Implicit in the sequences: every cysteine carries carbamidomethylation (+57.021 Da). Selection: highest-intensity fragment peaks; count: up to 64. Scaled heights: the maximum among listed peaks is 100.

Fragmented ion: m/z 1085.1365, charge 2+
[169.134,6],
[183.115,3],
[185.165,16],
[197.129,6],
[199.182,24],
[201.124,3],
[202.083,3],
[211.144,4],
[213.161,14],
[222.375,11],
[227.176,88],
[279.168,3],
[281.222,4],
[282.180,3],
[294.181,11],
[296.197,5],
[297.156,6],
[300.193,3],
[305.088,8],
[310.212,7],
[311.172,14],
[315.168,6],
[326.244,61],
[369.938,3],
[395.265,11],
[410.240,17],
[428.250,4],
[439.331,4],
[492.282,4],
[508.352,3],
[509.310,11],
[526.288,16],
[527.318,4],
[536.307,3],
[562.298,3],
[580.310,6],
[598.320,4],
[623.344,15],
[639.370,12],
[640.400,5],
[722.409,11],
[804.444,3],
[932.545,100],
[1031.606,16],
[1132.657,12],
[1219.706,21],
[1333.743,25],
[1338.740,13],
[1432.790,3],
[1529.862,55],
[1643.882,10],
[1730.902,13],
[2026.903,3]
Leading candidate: ILVISNPVNSTVPIVSEIFK
Certainty: 99%
Mods: none; Molecular formula: C101H169N23O29; Calculated mass: 2168.2457 Da; Precursor error: +5.9 ppm; Explained intensity: 84%; Backbone bonds with an ion: 15 of 19; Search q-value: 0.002; Protein match: Malate dehydrogenase (SMACR_08400, A0A8S8ZBS2); Protein's organism: Sordaria macrospora; Peptide ends: one end was not made by the enzyme; Stretches of unproven order: P13-I14, E17-I18, F19-K20
What each peak is:
[169.134,6] internal PV-CO,
[183.115,3] n/a,
[185.165,16] internal LV-CO,
[197.129,6] internal PV,
[199.182,24] a2,
[201.124,3] internal IS,
[202.083,3] internal SN,
[211.144,4] internal PI,
[213.161,14] internal LV,
[222.375,11] n/a,
[227.176,88] b2,
[279.168,3] n/a,
[281.222,4] n/a,
[282.180,3] internal VIS-H2O,
[294.181,11] y2,
[296.197,5] n/a,
[297.156,6] internal ISN-H2O,
[300.193,3] internal VIS,
[305.088,8] n/a,
[310.212,7] internal VPI,
[311.172,14] internal NPV,
[315.168,6] internal ISN,
[326.244,61] b3,
[369.938,3] n/a,
[395.265,11] n/a,
[410.240,17] n/a,
[428.250,4] n/a,
[439.331,4] b4,
[492.282,4] n/a,
[508.352,3] b5-H2O,
[509.310,11] n/a,
[526.288,16] internal PIVSE,
[527.318,4] n/a,
[536.307,3] y4,
[562.298,3] n/a,
[580.310,6] n/a,
[598.320,4] internal PVNSTV,
[623.344,15] y5,
[639.370,12] internal PIVSEI,
[640.400,5] b6,
[722.409,11] y6,
[804.444,3] n/a,
[932.545,100] y8,
[1031.606,16] y9,
[1132.657,12] y10,
[1219.706,21] y11,
[1333.743,25] y12,
[1338.740,13] n/a,
[1432.790,3] y13,
[1529.862,55] y14,
[1643.882,10] y15,
[1730.902,13] y16,
[2026.903,3] n/a

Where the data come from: The specimen is from Sordaria macrospora. Protein digestion was performed with trypsin. Mass spectrometer: Q Exactive HF. Fragmentation method: HCD.